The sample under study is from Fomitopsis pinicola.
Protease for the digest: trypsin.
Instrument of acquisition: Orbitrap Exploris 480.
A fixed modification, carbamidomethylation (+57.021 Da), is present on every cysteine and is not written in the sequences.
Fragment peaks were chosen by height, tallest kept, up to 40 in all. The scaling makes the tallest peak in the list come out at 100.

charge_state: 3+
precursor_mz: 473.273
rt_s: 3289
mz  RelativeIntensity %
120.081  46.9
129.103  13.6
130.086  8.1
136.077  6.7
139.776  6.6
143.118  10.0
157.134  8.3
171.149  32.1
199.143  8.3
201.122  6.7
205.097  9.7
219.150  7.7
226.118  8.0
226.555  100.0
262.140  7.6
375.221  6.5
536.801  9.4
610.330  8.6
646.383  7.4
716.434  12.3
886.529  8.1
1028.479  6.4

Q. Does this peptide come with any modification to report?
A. The answer is no.

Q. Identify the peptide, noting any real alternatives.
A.
* VVFGEAVNKVLDK, probability 99%

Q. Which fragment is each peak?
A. Imm-F = 120.08 | y1-H2O = 129.10 | y1-NH3 = 130.09 | a2 = 171.15 | b2 = 199.14 | int FG = 205.10 | y2 = 262.14 | y3 = 375.22 | y10(2+) = 536.80 | y11(2+) = 610.33 | y6 = 716.43 | y8 = 886.53

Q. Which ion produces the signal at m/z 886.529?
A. It is y8 at m/z 886.529: the last 8 residues (AVNKVLDK), charge 1+.

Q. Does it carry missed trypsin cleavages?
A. It contains 1, located after K9.

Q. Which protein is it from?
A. Transketolase-like pyrimidine-binding domain-containing protein (FOMPIDRAFT_1155393, S8G5V1, Fomitopsis schrenkii), residues 324 to 336.